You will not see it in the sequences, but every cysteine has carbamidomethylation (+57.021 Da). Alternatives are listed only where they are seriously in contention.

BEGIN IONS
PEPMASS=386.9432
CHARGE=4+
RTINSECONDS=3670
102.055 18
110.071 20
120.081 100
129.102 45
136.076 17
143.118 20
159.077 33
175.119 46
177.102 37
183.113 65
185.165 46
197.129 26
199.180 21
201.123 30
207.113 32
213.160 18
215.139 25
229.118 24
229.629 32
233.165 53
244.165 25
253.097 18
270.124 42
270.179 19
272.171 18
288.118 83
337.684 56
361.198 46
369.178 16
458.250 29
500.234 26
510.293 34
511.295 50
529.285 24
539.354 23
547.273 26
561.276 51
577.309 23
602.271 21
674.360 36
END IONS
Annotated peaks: y1 175.119; y2 361.198; y7++ 500.234; y9++ 602.271; b2 229.118; a1 102.055; a2 201.123; internal-VLG 270.179; immonium H 110.071; immonium F 120.081
Peptide call: EVLGFKEEHDWR 0.90
Modifications: none
Formula: C70H101N19O21
Theoretical neutral mass: 1543.7419 Da
Order not fixed by the main ion series: E1-V2, G4-F5, K6-D10

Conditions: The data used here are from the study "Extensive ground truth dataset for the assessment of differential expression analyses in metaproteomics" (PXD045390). Digestion enzyme: trypsin. Instrument: Orbitrap Exploris 480, HCD.